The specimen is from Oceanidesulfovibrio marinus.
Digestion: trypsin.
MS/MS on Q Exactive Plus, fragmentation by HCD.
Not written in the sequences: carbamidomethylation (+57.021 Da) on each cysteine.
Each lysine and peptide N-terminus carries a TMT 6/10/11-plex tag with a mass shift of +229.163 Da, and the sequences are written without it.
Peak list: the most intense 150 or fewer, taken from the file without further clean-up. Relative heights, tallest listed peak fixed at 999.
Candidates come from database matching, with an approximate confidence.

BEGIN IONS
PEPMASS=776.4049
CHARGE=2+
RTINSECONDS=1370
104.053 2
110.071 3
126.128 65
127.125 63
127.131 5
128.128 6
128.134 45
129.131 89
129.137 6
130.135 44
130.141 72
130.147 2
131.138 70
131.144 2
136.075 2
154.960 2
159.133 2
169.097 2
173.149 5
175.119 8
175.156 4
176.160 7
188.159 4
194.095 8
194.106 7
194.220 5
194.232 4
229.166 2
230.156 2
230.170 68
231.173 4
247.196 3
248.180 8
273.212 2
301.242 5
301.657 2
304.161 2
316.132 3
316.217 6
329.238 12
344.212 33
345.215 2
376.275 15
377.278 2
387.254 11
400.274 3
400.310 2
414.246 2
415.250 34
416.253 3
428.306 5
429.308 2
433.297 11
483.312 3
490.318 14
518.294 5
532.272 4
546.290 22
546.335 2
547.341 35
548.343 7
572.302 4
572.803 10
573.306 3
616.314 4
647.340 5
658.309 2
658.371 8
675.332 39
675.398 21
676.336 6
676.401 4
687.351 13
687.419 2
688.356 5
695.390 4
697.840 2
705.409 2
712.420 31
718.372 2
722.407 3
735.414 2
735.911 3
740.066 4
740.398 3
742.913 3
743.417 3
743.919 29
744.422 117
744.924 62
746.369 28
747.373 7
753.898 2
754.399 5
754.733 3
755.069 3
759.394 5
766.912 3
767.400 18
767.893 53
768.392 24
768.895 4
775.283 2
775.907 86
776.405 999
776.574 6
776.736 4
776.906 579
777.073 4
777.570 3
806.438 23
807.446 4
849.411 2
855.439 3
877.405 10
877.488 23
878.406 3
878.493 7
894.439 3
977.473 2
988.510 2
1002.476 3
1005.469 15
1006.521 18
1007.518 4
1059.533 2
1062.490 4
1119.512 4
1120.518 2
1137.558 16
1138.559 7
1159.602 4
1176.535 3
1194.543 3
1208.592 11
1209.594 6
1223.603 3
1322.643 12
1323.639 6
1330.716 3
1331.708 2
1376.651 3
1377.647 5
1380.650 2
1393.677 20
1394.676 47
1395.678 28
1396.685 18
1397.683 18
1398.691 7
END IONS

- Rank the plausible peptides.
  NAMEAMQGGGK
ID confidence: 99%
Close rivals: none

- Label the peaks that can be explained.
  376.28 (y1); 433.30 (y2); 490.32 (y3); 547.34 (y4); 675.40 (y5); 806.44 (y6); 1006.52 (y8); 1137.56 (y9); 1208.59 (y10); 344.21 (b1); 415.25 (b2); 546.29 (b3); 675.33 (b4); 746.37 (b5); 877.41 (b6); 1005.47 (b7); 1062.49 (b8); 1119.51 (b9); 1176.54 (b10); 658.37 (y5-NH3); 988.51 (y8-H2O); 658.31 (b4-NH3); 316.22 (a1); 387.25 (a2); 518.29 (a3); 647.34 (a4); 718.37 (a5); 849.41 (a6); 977.47 (a7); 767.40 (precursor-H2O²⁺); 767.89 (precursor-NH3²⁺); 776.41 (precursor²⁺); 104.05 (imm. M); 230.17 (tag ion); 126.13 (reporter); 127.13 (reporter); 127.13 (reporter); 128.13 (reporter); 128.13 (reporter); 129.13 (reporter); 129.14 (reporter); 130.14 (reporter); 130.14 (reporter); 130.15 (reporter); 131.14 (reporter); 131.14 (reporter); 231.17 (tag ion 13C); 345.22 (b1 13C); 377.28 (y1 13C); 416.25 (b2 13C); 548.34 (y4 13C); 676.34 (b4 13C); 676.40 (y5 13C); 747.37 (b5 13C); 768.39 (precursor-NH3²⁺ 13C); 768.90 (precursor-NH3²⁺ 13C2); 776.91 (precursor²⁺ 13C); 807.45 (y6 13C); 878.41 (b6 13C); 1007.52 (y8 13C); 1120.52 (b9 13C); 1138.56 (y9 13C); 1209.59 (y10 13C)

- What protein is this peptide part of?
  histidine kinase (DQK91_03305, A0A6P1ZMQ7), residues 404 to 414.

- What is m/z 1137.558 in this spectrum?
  Identity of m/z 1137.558: y9 - the last 9 residues (MEAMQGGGK), charge 1+.

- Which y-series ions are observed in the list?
  y1, y2, y3, y4, y5, y6, y8, y9 and y10.